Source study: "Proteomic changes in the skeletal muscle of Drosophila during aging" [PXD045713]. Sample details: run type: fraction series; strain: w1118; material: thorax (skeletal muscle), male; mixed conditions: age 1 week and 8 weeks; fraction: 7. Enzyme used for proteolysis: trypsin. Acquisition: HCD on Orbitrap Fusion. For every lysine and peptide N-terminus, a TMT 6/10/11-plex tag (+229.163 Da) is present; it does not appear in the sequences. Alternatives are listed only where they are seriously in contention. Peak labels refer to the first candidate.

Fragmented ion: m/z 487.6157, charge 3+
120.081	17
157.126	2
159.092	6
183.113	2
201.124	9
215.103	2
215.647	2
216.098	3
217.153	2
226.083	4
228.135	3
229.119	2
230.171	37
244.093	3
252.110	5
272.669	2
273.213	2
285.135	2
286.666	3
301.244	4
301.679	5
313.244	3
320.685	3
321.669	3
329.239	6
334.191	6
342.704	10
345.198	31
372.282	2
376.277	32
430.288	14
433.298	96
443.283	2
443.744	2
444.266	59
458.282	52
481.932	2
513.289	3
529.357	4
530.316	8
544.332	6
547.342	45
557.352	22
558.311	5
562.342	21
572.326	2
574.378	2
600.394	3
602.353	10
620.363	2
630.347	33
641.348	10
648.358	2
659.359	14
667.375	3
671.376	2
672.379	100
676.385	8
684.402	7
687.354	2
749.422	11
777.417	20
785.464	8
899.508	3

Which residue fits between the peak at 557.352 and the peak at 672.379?
The spacing of 115.027 matches aspartate (D), whose residue mass is 115.027.

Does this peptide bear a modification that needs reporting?
No modifications to list.

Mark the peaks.
201.124 -> int. DL-CO, 215.103 -> int. VD, 216.098 -> int. NE-CO, 217.153 -> y2++, 226.083 -> int. NE-H2O, 228.135 -> int. LN, 229.119 -> int. DL, 230.171 -> whole tag, 244.093 -> int. NE, 272.669 -> y3-H2O++, 345.198 -> b1, 376.277 -> y1, 430.288 -> a2, 433.298 -> y2, 443.744 -> y6-H2O++, 458.282 -> b2, 529.357 -> a3, 544.332 -> y3-H2O, 557.352 -> b3, 562.342 -> y3, 659.359 -> y4-NH3, 672.379 -> b4, 676.385 -> y4, 785.464 -> b5, 899.508 -> b6

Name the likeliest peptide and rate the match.
DIVDLNEGK 99%
Likely co-fragmented peptide: VDWFHNGK (3+, m/z 487.61): 444.266 -> b2, 547.342 -> y3, 630.347 -> b3, 684.402 -> y4, 777.417 -> b4